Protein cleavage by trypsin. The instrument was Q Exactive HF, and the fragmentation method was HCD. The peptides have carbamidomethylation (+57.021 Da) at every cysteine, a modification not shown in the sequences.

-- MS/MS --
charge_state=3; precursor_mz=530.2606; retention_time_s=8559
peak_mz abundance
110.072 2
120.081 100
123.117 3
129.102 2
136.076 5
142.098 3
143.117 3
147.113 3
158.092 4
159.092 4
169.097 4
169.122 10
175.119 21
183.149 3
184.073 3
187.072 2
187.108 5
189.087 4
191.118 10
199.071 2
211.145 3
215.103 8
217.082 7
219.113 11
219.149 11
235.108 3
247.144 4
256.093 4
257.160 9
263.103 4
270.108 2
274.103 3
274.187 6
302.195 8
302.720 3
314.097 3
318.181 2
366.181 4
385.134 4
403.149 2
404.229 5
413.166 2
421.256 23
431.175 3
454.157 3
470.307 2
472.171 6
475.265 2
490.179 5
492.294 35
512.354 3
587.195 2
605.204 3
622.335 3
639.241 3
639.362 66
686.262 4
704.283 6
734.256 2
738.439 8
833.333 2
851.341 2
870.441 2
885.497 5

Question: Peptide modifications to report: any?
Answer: Nope.

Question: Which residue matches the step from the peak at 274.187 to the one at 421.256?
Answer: Gap 147.069: phenylalanine (F), residue mass 147.068.

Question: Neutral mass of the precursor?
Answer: Computed: 1587.760 Da. Method: (m/z − 1.00728) × 3.

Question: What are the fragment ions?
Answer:
mz,ion
175.119,y1 +R
274.187,y2 +V
421.256,y3 +F
492.294,y4 +A
639.362,y5 +F
738.439,y6 +V
885.497,y7 +F
215.103,b2 +VD
431.175,b4 +SE
704.283,b7 +GTD
851.341,b8 +F
158.092,y1-NH3
257.160,y2-NH3
404.229,y3-NH3
475.265,y4-NH3
622.335,y5-NH3
413.166,b4-H2O
686.262,b7-H2O
833.333,b8-H2O
187.108,a2
187.072,int. EG
189.087,int. SE-CO
191.118,int. FA-CO
199.071,int. SE-H2O
217.082,int. SE
219.113,int. FA
219.149,int. FV-CO
235.108,int. DF-CO
247.144,int. FV
256.093,int. SEG-H2O
263.103,int. DF
274.103,int. SEG
318.181,int. VFA
366.181,int. FAF
403.149,int. EGTD
120.081,immonium F

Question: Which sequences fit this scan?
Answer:
1. VDSEGTDFVFAFVR, 0.99

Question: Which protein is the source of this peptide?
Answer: IgGFc_binding domain-containing protein (C12D12.1, H2KYQ3, Caenorhabditis elegans), residues 20 to 33.

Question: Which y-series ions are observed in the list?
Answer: y1, y2, y3, y4, y5, y6 and y7.